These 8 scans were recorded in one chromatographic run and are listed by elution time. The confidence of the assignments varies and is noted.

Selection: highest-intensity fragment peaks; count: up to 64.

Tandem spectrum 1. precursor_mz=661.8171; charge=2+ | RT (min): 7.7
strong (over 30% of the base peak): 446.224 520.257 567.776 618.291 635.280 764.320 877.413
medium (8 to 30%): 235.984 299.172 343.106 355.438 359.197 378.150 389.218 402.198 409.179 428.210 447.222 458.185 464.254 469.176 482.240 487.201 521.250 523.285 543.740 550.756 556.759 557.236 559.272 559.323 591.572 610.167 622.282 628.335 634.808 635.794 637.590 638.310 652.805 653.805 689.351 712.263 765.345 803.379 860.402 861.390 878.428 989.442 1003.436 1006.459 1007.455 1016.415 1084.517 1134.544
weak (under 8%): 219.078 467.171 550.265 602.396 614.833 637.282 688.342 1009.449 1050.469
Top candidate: STKELEDMNQK 0.99
Peak identities: b4 = 446.22, y9++ = 567.78, y6 = 764.32, y7 = 877.41, y5 = 635.28, y4 = 520.26, y10++ = 618.29, y9 = 1134.54, y8 iso1 = 1007.46, y8 = 1006.46, y8-NH3 = 989.44, b7++ = 402.20, y9-NH3++ = 559.27, precursor-H2O++ = 652.81, b4-H2O = 428.21, int(ELED) = 487.20, y3 = 389.22, b7 = 803.38, b3-H2O = 299.17, b6 = 688.34

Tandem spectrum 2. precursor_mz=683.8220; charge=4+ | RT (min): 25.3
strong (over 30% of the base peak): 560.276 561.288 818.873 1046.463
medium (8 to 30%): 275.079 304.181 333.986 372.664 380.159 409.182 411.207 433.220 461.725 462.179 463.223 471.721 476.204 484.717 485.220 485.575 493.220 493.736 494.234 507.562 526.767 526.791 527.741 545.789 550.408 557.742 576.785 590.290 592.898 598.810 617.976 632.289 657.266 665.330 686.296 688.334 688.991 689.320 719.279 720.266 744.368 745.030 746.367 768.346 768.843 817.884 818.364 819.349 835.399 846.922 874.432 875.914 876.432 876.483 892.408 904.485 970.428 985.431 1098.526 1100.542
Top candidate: FEAHGDINTIVC[Carbamidomethyl]NSKDGGAWGAEQR 0.90
Peak identities: y5 = 560.28, y10 = 1046.46, y6 = 746.37, y15++ = 817.88, b9++ = 493.22, b9 = 985.43, b4 = 485.22, b9-NH3++ = 484.72, y13++ = 688.33, b11-H2O++ = 590.29, b16-H2O++ = 892.41, y14++ = 768.35, b15-NH3++ = 835.40, b10 = 1098.53, y8 = 874.43, b6 = 657.27

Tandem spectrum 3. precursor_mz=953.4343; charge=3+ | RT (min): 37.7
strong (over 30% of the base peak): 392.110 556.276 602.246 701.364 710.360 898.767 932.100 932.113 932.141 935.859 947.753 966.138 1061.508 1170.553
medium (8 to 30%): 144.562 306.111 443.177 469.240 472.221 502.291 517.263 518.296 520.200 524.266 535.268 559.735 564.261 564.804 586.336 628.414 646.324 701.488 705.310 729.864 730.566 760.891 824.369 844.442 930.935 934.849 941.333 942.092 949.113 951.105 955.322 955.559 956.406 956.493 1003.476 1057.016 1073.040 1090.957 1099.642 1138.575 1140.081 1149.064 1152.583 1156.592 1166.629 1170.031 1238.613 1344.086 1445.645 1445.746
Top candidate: C[Carbamidomethyl]C[Carbamidomethyl]AKPESERM[Oxidation]PC[Carbamidomethyl]TEDYLSLILNR 0.60
Peak identities: precursor-NH3+++ = 947.75, b3 = 392.11, precursor-CH4SO+++ = 932.10, y19++ = 1170.03, b9++ = 559.74, b4 = 520.20, y5 = 628.41, y17++ = 1057.02

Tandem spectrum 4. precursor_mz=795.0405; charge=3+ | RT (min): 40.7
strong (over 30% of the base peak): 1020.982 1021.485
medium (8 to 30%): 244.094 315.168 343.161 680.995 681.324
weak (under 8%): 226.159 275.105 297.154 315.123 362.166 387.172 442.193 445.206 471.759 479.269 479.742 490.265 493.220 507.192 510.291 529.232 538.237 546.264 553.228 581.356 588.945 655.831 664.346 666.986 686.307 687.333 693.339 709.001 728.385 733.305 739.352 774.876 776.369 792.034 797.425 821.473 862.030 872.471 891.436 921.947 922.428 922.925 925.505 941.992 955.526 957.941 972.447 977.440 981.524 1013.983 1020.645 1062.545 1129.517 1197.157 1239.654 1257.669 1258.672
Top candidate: DAGVPTYMYEFQYRPSFSPK 0.90
Peak identities: y16++ iso1 = 1021.49, y16++ = 1020.98, a4 = 315.17, b3 = 244.09, b4 = 343.16, y12++ = 774.88, y15++ = 972.45, b7-H2O = 686.31, y14++ = 921.95, y8 = 981.52, y11++ = 693.34

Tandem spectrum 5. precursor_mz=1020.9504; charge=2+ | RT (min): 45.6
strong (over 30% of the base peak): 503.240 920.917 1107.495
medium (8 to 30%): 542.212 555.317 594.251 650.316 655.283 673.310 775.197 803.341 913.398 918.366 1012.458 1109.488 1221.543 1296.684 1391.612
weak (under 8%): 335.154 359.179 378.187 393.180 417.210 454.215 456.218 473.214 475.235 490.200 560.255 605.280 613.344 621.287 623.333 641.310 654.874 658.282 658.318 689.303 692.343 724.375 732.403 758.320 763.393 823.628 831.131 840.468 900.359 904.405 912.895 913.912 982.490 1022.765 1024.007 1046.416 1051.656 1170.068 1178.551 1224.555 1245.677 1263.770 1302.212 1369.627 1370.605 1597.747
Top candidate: EAPFNNFNPSC[Carbamidomethyl]LFPAC[Carbamidomethyl]R 0.90
Peak identities: y4 = 503.24, y15++ = 920.92, y9 = 1107.50, precursor-NH3++ = 1012.46, y5 = 650.32, y10 = 1221.54, b7-NH3 = 803.34, b12 = 1391.61, b6-H2O = 655.28, int(PFNN) = 473.21, int(PSC[Carbamidomethyl]LF) = 605.28, y6 = 763.39, y2 = 335.15

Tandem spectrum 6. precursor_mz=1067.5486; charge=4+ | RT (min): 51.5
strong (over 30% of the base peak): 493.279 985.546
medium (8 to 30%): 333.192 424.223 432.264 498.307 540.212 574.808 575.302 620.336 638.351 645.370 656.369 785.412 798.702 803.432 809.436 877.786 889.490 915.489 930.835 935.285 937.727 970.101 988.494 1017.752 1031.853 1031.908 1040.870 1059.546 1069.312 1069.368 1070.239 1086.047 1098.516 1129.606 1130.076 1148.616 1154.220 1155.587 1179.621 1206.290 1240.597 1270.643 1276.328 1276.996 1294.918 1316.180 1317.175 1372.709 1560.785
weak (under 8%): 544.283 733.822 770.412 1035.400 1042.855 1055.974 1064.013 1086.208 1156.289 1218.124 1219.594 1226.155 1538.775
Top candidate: SAPSVTLFPPSTEELSTNKATVVC[Carbamidomethyl]LINDFYPGSVNVVWK 0.60
Peak identities: y9 = 985.55, y9++ = 493.28, y3 = 432.26, b8 = 803.43, b7 = 656.37, b7-H2O = 638.35, y2 = 333.19, y5 = 645.37, b5-H2O = 424.22, y10 = 1148.62, b8-H2O = 785.41, y10++ = 574.81, y31+++ = 1155.59, int(NDFY) = 540.21, b15-H2O = 1538.78

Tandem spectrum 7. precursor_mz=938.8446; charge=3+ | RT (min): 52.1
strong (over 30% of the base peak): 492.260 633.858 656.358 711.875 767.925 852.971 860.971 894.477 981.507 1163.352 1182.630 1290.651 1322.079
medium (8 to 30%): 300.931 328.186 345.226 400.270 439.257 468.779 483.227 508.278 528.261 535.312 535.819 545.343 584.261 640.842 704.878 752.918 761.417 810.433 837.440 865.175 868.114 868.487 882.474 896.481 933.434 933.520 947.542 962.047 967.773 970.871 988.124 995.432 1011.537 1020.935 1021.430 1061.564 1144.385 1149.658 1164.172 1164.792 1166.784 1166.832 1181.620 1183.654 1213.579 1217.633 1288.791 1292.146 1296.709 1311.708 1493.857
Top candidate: ADKNGVAIVDIVDPLISLSGEYSIIGR 0.90
Peak identities: y9 = 981.51, y8 = 894.48, b17++ = 860.97, b10++ = 492.26, b26-H2O++ = 1311.71, int(DPLI) = 439.26, y3 = 345.23, y7 = 837.44, y15++ = 810.43, y11 = 1181.62, y5 = 545.34, y14++ = 752.92, int(IVD) = 328.19, b9 = 868.49

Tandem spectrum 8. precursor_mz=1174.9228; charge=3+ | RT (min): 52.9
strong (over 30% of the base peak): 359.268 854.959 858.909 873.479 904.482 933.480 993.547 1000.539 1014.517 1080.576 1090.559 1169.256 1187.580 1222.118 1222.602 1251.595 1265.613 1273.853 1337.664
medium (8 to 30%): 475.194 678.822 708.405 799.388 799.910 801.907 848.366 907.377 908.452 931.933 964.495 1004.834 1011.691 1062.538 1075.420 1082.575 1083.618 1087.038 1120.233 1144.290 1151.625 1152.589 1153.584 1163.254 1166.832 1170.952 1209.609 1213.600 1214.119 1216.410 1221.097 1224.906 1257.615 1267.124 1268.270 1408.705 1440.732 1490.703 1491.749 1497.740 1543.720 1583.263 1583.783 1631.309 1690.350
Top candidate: DPFNPFELTNHAVLLVGYGTDAASGLDYWIVK 0.90
Peak identities: precursor-NH3+++ = 1169.26, b16++ = 904.48, y9 = 1080.58, y8 = 993.55, b23++ = 1222.12, y3 = 359.27, b24++ = 1265.61, b18++ = 1014.52, y12 = 1337.66, y18++ = 964.50, y10 = 1151.63, y5 = 708.41, b23-NH3++ = 1213.60

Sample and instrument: The material is from Ovis aries. Enzyme: trypsin. The instrument was timsTOF Pro.